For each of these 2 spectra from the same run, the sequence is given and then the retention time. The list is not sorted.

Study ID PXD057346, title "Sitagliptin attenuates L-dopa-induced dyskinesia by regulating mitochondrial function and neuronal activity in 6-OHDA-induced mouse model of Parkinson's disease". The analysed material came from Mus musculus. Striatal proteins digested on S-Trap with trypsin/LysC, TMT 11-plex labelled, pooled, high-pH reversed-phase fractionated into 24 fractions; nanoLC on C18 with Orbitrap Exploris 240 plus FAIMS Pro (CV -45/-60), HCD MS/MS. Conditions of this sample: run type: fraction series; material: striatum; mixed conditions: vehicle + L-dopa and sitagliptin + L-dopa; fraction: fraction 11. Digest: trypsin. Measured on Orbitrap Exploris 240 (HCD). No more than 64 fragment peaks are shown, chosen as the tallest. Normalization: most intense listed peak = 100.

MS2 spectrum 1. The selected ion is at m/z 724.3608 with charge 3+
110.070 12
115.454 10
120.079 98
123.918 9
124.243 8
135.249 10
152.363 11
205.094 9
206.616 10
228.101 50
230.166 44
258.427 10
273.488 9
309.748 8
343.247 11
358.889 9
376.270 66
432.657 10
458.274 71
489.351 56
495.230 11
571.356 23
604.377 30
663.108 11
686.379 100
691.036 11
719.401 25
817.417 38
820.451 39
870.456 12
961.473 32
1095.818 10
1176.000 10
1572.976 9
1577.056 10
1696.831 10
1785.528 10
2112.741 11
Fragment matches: 376.270 [y1], 489.351 [y2], 604.377 [y3], 719.401 [y4], 820.451 [y5], 343.247 [b1], 458.274 [b2], 571.356 [b3], 686.379 [b4], 817.417 [b5], 961.473 [b7], 205.094 [int GF], 120.079 [immonium F], 230.166 [whole tag]
Possible identities:
  (+229.16)-IDIN(+0.98)MSGFNETDDLK(+229.16) (prob. 0.99)
RT: 95.0 min

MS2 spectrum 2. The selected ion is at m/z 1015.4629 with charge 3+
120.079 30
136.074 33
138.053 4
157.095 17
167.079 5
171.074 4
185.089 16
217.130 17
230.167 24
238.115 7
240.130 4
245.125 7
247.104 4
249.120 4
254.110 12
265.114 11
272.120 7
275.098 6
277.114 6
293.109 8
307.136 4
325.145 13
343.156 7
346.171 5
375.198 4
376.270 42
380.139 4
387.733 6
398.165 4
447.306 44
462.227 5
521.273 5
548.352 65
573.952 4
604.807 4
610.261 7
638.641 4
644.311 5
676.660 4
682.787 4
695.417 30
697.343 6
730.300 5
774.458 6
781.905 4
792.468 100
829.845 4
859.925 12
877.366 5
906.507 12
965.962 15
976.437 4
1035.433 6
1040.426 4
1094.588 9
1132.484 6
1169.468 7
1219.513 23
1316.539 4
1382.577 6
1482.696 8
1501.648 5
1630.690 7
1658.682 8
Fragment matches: 376.270 [y1], 447.306 [y2], 548.352 [y3], 695.417 [y4], 792.468 [y5], 906.507 [y6], 1094.588 [y8], 185.089 [b2], 272.120 [b3], 343.156 [b4], 976.437 [b9], 1219.513 [b11], 610.261 [b11 2+], 1382.577 [b12], 1658.682 [b14], 829.845 [b14 2+], 774.458 [y5-H2O], 387.733 [y5-H2O 2+], 167.079 [b2-H2O], 254.110 [b3-H2O], 325.145 [b4-H2O], 682.787 [b12-H2O 2+], 157.095 [a2], 1630.690 [a14], 217.130 [int PF-CO], 245.125 [int PF], 249.120 [int FT], 265.114 [int EY-CO], 275.098 [int EY-H2O], 277.114 [int FE], 293.109 [int EY], 346.171 [int PFT], 380.139 [int YES], 120.079 [immonium F], 136.074 [immonium Y], 230.167 [whole tag]
Possible identities:
  SPSAFSENRQDYFEYESTNPFTAK(+229.16) (prob. 0.99)
RT: 71.4 min